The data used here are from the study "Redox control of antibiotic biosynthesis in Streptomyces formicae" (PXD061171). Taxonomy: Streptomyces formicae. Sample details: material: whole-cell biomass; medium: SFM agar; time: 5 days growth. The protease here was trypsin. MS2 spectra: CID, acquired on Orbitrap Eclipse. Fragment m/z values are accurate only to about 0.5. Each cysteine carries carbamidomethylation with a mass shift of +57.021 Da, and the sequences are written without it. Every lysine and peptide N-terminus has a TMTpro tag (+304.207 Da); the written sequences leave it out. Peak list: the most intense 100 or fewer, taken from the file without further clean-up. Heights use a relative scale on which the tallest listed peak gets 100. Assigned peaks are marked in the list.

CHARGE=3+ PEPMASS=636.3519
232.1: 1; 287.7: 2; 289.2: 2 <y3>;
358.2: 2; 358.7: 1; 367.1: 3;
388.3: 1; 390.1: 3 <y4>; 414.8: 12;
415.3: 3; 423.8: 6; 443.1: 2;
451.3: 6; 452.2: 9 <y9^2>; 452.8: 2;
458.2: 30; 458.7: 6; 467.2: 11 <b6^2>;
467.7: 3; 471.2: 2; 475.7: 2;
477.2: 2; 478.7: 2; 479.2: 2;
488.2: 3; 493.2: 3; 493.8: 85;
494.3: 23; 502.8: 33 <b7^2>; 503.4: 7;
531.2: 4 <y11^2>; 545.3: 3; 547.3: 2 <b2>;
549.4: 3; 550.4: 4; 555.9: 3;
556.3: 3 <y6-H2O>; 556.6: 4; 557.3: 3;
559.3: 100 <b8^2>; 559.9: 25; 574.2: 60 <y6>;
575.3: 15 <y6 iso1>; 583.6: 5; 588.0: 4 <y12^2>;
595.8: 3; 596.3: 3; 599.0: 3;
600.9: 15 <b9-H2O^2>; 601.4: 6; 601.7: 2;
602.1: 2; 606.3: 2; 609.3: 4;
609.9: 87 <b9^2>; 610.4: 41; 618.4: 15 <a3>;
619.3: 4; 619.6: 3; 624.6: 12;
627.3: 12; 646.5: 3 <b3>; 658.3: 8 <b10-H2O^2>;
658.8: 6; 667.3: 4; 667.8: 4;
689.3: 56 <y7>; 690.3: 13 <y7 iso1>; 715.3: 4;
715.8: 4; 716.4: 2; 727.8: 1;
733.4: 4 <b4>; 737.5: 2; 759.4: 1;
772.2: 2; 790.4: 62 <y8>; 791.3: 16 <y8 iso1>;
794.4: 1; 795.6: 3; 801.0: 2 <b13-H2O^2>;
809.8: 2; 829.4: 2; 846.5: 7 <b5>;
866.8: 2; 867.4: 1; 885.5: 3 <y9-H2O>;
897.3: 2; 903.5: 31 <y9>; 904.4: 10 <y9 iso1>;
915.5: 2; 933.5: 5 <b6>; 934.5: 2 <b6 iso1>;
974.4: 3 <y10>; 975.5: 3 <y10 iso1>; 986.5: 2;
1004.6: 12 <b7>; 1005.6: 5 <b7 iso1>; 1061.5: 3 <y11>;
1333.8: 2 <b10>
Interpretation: IEVSLSAITDPSTGGR (prob. 99%)
Mods: only the fixed ones
Chemical formula: C75[13C]7H140N20[15N]2O29
Calculated mass: 1906.0332 Da
Precursor mass error: +0.3 ppm
Share of listed intensity explained: 60%
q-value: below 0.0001
Protein's organism: Streptomyces formicae
Measured neutral mass: 1906.034 Da
Residues whose order the peaks leave open: I1-E2, P11-S12, G14-R16